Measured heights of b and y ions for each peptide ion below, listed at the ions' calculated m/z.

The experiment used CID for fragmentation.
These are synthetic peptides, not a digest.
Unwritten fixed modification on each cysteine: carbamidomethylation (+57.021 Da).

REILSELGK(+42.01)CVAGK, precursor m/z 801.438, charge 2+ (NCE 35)
275.1714 340 y3
286.1510 70 b2
374.2398 160 y4
381.2024 10 y7^2
399.2350 150 b3
421.2425 10 b7^2
437.7444 10 y8^2
449.7533 40 b8^2
502.2657 30 y9^2
512.3191 330 b4
534.2704 569 y5
534.8060 260 b9^2
545.7817 30 y10^2
599.3511 190 b5
602.3237 130 y11^2
614.8214 150 b10^2
664.3556 80 b11^2
699.8741 130 b12^2
704.3760 140 y6
723.3871 30 y13^2
728.3937 959 b6
761.3975 589 y7
841.4778 839 b7
874.4815 529 y8
898.4993 330 b8
1003.5241 160 y9
1068.6047 999 b9
1090.5562 260 y10
1203.6401 130 y11
1228.6354 410 b10
1316.7242 60 y12
1327.7039 729 b11
1398.7410 849 b12
1445.7668 150 y13
1455.7625 310 b13

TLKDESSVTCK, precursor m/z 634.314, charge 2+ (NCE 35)
215.1390 20 b2
307.1435 50 y2
343.2340 10 b3
408.1911 100 y3
458.2609 80 b4
507.2596 30 y4
527.2477 999 y9^2
583.7897 90 y10^2
587.3035 40 b5
594.2916 70 y5
674.3356 20 b6
681.3236 150 y6
761.3676 10 b7
810.3662 160 y7
860.4360 40 b8
925.3931 490 y8
961.4836 20 b9
1053.4882 190 y9
1121.5143 20 b10

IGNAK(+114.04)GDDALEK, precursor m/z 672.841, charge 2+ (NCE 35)
276.1554 80 y2
285.1557 50 b3
328.1797 30 b6^2
356.1928 70 b4
389.2395 50 y3
460.2766 190 y4
495.2485 70 y8^2
530.7671 140 y9^2
575.3035 230 y5
587.7886 410 y10^2
598.3307 380 b5
599.7886 130 b11^2
616.2993 959 y11^2
655.3522 310 b6
690.3304 70 y6
747.3519 999 y7
770.3792 100 b7
885.4061 150 b8
956.4432 60 b9
989.4898 320 y8
1060.5270 100 y9
1069.5272 110 b10
1174.5698 20 y10
1198.5698 260 b11

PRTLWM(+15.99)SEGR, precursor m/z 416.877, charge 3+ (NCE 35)
175.1190 24 y1
224.6112 24 y4^2
232.1404 195 y2
234.6501 24 b4^2
254.1611 49 b2
298.1288 171 y5^2
327.6897 560 b5^2
355.2088 122 b3
361.1830 134 y3
391.1685 219 y6^2
401.2074 804 b6^2
444.7234 61 b7^2
448.2150 999 y4
468.2929 280 b4
498.2344 24 y8^2
509.2448 97 b8^2
576.2849 37 y9^2
595.2504 305 y5
654.3722 219 b5
781.3298 24 y6
801.4076 24 b6

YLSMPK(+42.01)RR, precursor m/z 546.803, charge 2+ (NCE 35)
175.1190 380 y1
277.1547 819 b2
299.6928 490 y4^2
331.2201 50 y2
364.1867 999 b3
365.2130 380 y5^2
381.6964 130 b6^2
408.7291 809 y6^2
459.7469 110 b7^2
465.2711 450 y7^2
495.2272 80 b4
501.3256 110 y3
592.2800 40 b5
598.3784 549 y4
729.4188 240 y5
762.3855 50 b6
816.4509 430 y6
918.4866 909 b7
929.5349 40 y7

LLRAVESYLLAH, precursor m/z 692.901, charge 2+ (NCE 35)
227.1754 180 b2
340.1979 90 y3
383.2765 40 b3
385.2320 10 b7^2
416.7136 30 y7^2
453.2820 70 y4
454.3136 30 b4
466.2478 20 y8^2
466.7636 90 b8^2
523.3057 70 b9^2
553.3820 40 b5
579.8170 120 y10^2
615.3663 30 b11^2
636.3589 20 y11^2
682.4246 180 b6
703.3774 80 y6
769.4567 40 b7
832.4199 40 y7
932.5200 150 b8
1002.5255 50 y9
1045.6040 300 b9
1158.6881 490 b10
1229.7252 999 b11

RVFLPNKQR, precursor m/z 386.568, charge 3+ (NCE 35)
175.1190 174 y1
216.1399 43 y3^2
256.1768 58 b2
258.6683 14 b4^2
273.1613 29 y4^2
303.1775 290 y2
321.6877 666 y5^2
364.2161 29 b6^2
378.2298 478 y6^2
403.2452 507 b3
428.2636 14 b7^2
431.2725 290 y3
451.7640 29 y7^2
492.2929 87 b8^2
501.2982 87 y8^2
516.3293 999 b4
545.3154 275 y4
642.3682 319 y5
727.4250 72 b6

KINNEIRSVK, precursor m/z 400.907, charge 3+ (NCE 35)
147.1128 90 y1
242.1863 10 b2
245.1608 10 y4^2
301.7029 979 y5^2
333.2133 20 y3
356.2292 20 b3
356.7030 60 b6^2
366.2242 30 y6^2
423.2456 40 y7^2
434.7536 30 b7^2
470.2722 50 b4
478.2696 70 b8^2
480.2671 679 y8^2
489.3144 30 y4
527.8038 290 b9^2
536.8091 999 y9^2
599.3148 120 b5
602.3984 30 y5

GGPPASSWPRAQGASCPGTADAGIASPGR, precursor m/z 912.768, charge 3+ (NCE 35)
329.1932 125 y3
380.1928 62 b5
416.2252 156 y4
467.2249 62 b6
487.2623 219 y5
536.7727 31 y12^2
554.2569 62 b7
585.2991 687 y13^2
596.7965 31 b12^2
600.3464 94 y6
657.3679 312 y7
660.8258 31 b14^2
665.3145 250 y14^2
704.3419 187 b15^2
708.8304 31 y15^2
728.4050 468 y8
740.3362 219 b8
772.8597 156 y17^2
784.3572 749 b16^2
832.8835 62 b17^2
836.8890 62 y18^2
837.3890 94 b9
843.4319 312 y9
861.3943 187 b18^2
872.4076 94 y19^2
947.4366 187 b20^2
993.4901 31 b10
998.9845 999 y21^2
1004.9501 187 b21^2
1015.5167 125 y11
1040.4688 156 b22^2
1064.5272 31 b11
1072.5382 156 y12
1092.0242 562 y22^2
1125.5215 281 b24^2
1161.0400 250 b25^2
1169.5909 874 y13
1179.0562 468 y24^2
1192.5858 125 b12
1204.5560 219 b26^2
1214.5747 187 y25^2
1249.6073 62 b13
1263.1012 655 y26^2
1320.6444 94 b14
1329.6216 62 y14
1407.6764 62 b15
1416.6536 31 y15
1567.7070 156 b16